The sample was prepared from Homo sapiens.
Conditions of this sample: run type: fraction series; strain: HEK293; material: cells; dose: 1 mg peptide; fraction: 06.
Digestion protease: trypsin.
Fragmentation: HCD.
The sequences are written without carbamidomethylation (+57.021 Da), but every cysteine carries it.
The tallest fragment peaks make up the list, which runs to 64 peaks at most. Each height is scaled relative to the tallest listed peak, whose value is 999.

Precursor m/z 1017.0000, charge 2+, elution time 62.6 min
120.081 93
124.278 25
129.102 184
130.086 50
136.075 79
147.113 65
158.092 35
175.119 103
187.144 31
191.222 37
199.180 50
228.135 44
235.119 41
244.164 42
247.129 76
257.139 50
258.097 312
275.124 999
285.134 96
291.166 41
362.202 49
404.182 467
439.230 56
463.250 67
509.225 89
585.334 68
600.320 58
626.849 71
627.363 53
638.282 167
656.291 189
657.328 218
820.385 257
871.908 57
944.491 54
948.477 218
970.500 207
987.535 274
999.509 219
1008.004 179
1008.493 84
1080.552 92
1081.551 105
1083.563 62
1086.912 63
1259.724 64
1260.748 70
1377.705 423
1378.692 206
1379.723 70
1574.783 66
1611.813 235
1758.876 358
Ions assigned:
147.11,y1 +K
291.17,y3 +SG
362.20,y4 +A
463.25,y5 +T
657.33,y7 +GH
820.39,y8 +Y
1080.55,y10 +FI
1377.71,y13 +PSI
1611.81,y15 +SF
1758.88,y16 +F
948.48,y17^2+ +H
275.12,b2 +HH
509.23,b4 +FS
656.29,b5 +F
129.10,y1-H2O
130.09,y1-NH3
404.18,b3-H2O
638.28,b5-H2O
247.13,a2
1008.00,precursor-H2O^2+
1008.49,precursor-NH3^2+
257.14,int(HF-CO)
285.13,int(HF)
120.08,imm. F
136.08,imm. Y
1081.55,y10 isotope
Sequences that fit:
  HHFSFPSIFIYGHTASGK 0.99
Elemental formula: C97H133N25O24 | Calculated monoisotopic mass: 2031.9955 Da | Matched intensity: 67% | Source protein: Origin recognition complex subunit 5 (ORC5, O43913) | Protein positions: 26-43 | Protein's organism: Homo sapiens | Order taken from the database: P6-I8, F9-I10, G12-H13, S16-G17